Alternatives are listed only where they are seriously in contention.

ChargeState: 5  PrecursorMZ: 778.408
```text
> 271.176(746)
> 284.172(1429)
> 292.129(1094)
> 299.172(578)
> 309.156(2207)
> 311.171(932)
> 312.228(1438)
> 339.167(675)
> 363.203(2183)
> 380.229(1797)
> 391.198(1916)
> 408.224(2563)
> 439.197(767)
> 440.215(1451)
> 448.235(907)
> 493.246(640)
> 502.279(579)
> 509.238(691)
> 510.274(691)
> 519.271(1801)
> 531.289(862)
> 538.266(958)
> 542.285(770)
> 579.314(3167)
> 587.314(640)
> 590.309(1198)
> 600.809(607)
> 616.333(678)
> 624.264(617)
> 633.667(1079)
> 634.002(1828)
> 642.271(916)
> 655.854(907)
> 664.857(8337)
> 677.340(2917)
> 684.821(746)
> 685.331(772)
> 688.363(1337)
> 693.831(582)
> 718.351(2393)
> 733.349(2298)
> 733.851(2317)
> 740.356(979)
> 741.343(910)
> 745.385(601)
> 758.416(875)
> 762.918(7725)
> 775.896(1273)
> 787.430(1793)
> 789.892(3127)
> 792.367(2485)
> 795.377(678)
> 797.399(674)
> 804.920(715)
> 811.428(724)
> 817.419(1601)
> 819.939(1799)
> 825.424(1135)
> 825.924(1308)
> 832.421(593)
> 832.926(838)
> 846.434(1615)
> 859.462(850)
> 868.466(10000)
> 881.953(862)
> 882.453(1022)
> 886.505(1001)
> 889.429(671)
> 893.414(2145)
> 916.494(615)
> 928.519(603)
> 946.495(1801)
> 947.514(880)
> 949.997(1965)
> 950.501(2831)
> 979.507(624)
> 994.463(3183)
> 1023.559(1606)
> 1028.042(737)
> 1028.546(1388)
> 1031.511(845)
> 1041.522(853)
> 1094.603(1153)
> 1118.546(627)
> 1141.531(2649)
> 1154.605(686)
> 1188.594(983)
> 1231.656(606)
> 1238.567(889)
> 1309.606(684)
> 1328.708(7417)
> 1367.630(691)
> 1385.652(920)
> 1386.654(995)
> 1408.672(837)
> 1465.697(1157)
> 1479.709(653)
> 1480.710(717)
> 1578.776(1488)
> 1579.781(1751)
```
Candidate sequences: {"VGAYFFVDMAHVAGLIAAGVYPNPVPHAHVVTTTTHK": "99%"}
Modifications: none
Chemical formula: C181H271N47O47S
Calculated mass: 3886.9981 Da
Protein match: Serine hydroxymethyltransferase (glyA, B6EHX0)
Position in protein: 193-229
Neutral mass: 3887.004 Da
Order not fixed by the main ion series: V1-Y4, V7-H11, V12-A13, G19-V20, P24-V25, H36-K37
Fragment ions: 284.172 is y2, 292.129 is GAY internal, 299.172 is AAGV internal, 309.156 is PNP internal, 311.171 is NPV internal, 363.203 is a4, 391.198 is b4, 408.224 is PNPV internal, 439.197 is GAYF internal, 502.279 is PVPHA internal, 509.238 is FFVD internal, 510.274 is a5, 538.266 is b5, 542.285 is PHAHV internal, 579.314 is y16 3+, 587.314 is y5, 616.333 is y11 2+, 633.667 is y17 3+, 634.002 is y17 3+ isotope, 655.854 is y12-H2O 2+, 664.857 is y12 2+, 685.331 is b6, 688.363 is y6, 733.349 is b14 2+, 733.851 is b14 2+ isotope, 762.918 is y14 2+, 787.430 is y7, 789.892 is b15 2+, 811.428 is y15-NH3 2+, 819.939 is y15 2+, 846.434 is b16 2+, 859.462 is y16-H2O 2+, 868.466 is y16 2+, 881.953 is b17 2+, 882.453 is b17 2+ isotope, 886.505 is y8, 949.997 is y17 2+, 950.501 is y17 2+ isotope, 1023.559 is y9, 1028.042 is y19 2+, 1028.546 is y19 2+ isotope, 1094.603 is y10, 1231.656 is y11, 1238.567 is b11, 1328.708 is y12, 1408.672 is b13, 1465.697 is b14, 1578.776 is b15, 1579.781 is b15 isotope
Likely also present: VVIFSAGTGNPFFTTDSAAC[Carbamidomethyl]LR/3 at m/z 777.72, with 312.228 is b3, 448.235 is y3, 519.271 is y4, 590.309 is y5, 677.340 is y6, 792.367 is y7, 893.414 is y8, 946.495 is b10, 994.463 is y9, 1141.531 is y10, 1385.652 is y12

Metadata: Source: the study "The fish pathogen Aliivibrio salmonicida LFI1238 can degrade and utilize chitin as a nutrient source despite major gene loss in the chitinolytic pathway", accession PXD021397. This sample is of Aliivibrio salmonicida LFI1238 origin. The sample: strain: LFI1238; medium: minimal medium with 1% beta-chitin as sole carbon source; time: mid-exponential phase. Protease used: trypsin. Acquisition: HCD on Q Exactive.